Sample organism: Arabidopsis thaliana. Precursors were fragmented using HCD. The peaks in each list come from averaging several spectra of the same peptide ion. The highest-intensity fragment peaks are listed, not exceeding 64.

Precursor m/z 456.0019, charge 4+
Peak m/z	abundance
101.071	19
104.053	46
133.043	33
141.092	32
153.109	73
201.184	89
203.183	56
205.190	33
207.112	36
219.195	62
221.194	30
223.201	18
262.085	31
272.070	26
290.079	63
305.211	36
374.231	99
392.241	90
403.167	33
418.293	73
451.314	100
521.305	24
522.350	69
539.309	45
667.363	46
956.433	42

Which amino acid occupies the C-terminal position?
Lysine, symbol K.

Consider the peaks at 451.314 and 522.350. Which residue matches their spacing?
The distance between the peaks is 71.036, which fits the residue mass of alanine (A), 71.037.

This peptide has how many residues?
10 residues long.

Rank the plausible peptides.
[iTRAQ8plex]-SFQC[Carbamidomethyl]ELVMAK[iTRAQ8plex]
ID confidence: near certain

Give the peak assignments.
  101.071 Q immonium
  104.053 M immonium
  133.043 C(cam) immonium
  305.211 cleaved tag
  392.241 b1
  403.167 internal-C[Carbamidomethyl]EL
  451.314 y1
  522.350 y2
  539.309 b2
  667.363 b3
  956.433 b5

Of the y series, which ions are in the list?
y1 and y2.